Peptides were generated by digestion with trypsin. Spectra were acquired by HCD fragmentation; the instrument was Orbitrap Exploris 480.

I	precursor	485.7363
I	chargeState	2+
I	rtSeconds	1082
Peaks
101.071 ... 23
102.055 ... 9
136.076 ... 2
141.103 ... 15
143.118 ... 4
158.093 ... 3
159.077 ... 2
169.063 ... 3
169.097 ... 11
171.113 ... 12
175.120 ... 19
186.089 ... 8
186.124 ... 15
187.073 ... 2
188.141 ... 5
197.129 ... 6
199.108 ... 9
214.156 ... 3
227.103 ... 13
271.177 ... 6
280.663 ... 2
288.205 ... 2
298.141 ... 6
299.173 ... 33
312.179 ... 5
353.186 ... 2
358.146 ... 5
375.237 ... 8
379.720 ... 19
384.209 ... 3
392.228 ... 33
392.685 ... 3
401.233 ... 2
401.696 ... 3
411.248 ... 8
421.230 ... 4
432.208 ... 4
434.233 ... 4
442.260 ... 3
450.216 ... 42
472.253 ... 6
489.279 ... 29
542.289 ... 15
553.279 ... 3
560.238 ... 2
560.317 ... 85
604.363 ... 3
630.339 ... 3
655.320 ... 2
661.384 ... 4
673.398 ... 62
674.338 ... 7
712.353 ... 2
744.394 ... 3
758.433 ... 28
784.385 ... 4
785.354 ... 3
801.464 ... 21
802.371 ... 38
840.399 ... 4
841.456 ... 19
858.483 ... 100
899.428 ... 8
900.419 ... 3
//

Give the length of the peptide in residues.
8 residues long.

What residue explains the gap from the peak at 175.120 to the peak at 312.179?
The difference is 137.059, which corresponds to histidine (H), residue mass 137.059.

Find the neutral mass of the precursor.
Using (m/z − 1.00728) × 2, the mass is 969.458 Da.

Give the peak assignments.
* 175.120 = y1
* 312.179 = y2
* 411.248 = y3
* 542.289 = y4
* 802.371 = y6
* 899.428 = y7
* 450.216 = y7 2+
* 169.097 = b2
* 298.141 = b3
* 158.093 = y1-NH3
* 785.354 = y6-NH3
* 392.685 = y6-H2O 2+
* 141.103 = a2
* 358.146 = int PEM
* 102.055 = immonium E

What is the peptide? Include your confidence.
APEMMVHR (99%)

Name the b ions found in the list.
b2 and b3.

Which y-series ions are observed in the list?
y1, y2, y3, y4, y6 and y7.